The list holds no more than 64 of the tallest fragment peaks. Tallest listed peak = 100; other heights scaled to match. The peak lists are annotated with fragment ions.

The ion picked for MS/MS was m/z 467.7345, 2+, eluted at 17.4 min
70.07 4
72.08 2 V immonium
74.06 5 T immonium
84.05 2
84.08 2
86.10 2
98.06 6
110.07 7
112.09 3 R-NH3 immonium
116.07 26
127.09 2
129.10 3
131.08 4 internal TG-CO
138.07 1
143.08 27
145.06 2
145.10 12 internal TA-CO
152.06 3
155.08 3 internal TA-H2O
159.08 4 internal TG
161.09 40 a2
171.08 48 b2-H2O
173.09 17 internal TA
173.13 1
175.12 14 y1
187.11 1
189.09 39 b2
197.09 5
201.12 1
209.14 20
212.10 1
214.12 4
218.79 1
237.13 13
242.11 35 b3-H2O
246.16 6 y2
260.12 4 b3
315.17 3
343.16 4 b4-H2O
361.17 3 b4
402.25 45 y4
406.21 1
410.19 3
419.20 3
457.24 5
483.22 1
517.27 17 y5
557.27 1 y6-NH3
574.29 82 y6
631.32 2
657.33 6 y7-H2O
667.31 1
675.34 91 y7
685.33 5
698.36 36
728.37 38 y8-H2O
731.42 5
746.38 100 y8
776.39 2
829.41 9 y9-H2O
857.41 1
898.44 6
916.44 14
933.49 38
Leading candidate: STATGDGVAR (0.99)
Modifications: none
Formula: C36H63N13O16
Error: +3.1 ppm
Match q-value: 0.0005
Taxon: Homo sapiens
Neutral mass: 933.454 Da

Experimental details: The sample was sourced from Homo sapiens. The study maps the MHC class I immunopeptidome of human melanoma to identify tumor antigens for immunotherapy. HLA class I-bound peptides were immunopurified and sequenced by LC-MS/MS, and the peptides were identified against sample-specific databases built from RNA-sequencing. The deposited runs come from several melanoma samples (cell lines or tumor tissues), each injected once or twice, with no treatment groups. The workflow contained no protease digestion step. Which instrument? orbitrap.